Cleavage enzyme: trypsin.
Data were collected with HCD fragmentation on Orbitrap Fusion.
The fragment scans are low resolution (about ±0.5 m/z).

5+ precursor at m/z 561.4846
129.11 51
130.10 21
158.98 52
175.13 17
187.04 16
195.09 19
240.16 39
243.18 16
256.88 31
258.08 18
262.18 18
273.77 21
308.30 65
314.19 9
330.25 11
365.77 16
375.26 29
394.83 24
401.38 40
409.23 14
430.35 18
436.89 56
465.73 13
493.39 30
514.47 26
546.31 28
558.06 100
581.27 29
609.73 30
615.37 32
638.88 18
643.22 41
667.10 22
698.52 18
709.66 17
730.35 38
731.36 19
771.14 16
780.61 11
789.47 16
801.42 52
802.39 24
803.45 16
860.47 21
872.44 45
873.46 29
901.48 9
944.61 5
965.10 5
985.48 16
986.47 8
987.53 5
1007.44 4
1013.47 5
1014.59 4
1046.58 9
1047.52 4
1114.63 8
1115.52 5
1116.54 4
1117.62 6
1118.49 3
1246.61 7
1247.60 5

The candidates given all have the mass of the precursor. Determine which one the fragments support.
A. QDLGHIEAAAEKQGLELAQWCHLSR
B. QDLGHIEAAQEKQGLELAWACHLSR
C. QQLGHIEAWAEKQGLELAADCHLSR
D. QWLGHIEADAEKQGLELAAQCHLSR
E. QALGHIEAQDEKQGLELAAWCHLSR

Option C, QQLGHIEAWAEKQGLELAADCHLSR. Matched b and y ion counts: 11 for A, 10 for B, 22 for C, 7 for D and 13 for E.

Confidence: very high
Fragment matches:
| m/z | ion |
|---|---|
| 129.11 | b2^2+ |
| 158.98 | immonium W |
| 175.13 | y1 |
| 240.16 | b2-NH3 |
| 256.88 | y4^2+ |
| 262.18 | y2 |
| 308.30 | y5^2+ |
| 365.77 | y6^2+ |
| 375.26 | y3 |
| 401.38 | y7^2+ |
| 409.23 | b4-H2O |
| 436.89 | y8^2+ |
| 493.39 | y9^2+ |
| 514.47 | y14^3+ |
| 546.31 | b5-H2O |
| 581.27 | y16^3+ |
| 615.37 | y5 |
| 643.22 | y12^2+ or y17^3+ |
| 709.66 | y19^3+ |
| 730.35 | y6 |
| 731.36 | y6 isotope |
| 771.14 | y14^2+ |
| 801.42 | y7 |
| 802.39 | y7 isotope |
| 860.47 | b8-NH3 |
| 872.44 | y8 |
| 873.46 | y8 isotope |
| 985.48 | y9 |
| 986.47 | y9 isotope |
| 1046.58 | b9-NH3 |
| 1047.52 | b9-NH3 isotope |
| 1114.63 | y10 |
| 1115.52 | y10 isotope |
| 1117.62 | b10-NH3 |
| 1118.49 | b10-NH3 isotope |
| 1246.61 | b11-NH3 |
| 1247.60 | b11-NH3 isotope |